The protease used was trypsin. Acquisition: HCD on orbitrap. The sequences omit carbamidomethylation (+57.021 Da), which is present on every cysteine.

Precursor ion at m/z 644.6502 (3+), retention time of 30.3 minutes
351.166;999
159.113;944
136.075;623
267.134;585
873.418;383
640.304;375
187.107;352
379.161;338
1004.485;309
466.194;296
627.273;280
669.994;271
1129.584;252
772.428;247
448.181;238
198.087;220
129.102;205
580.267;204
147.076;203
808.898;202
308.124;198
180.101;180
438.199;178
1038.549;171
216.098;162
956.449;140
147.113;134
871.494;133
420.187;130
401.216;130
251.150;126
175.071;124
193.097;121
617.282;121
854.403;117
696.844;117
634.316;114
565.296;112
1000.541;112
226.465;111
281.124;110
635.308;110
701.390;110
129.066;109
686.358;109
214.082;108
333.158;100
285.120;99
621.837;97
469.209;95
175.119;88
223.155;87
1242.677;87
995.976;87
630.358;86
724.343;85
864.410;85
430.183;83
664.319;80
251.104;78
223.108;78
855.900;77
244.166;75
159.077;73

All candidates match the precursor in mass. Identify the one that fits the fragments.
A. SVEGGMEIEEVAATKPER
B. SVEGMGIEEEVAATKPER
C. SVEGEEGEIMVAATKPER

A. Matched b and y ions by option: 15 for A, 13 for B and 9 for C.

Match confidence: 0.99
Fragment ions: 159.113 -> a2, 175.119 -> y1, 187.107 -> b2, 401.216 -> y3, 565.296 -> y10++, 621.837 -> y11++, 630.358 -> y5, 686.358 -> y12++, 701.390 -> y6, 772.428 -> y7, 808.898 -> y15++, 864.410 -> y16-H2O++, 871.494 -> y8, 873.418 -> y16++, 1000.541 -> y9, 1129.584 -> y10, 1242.677 -> y11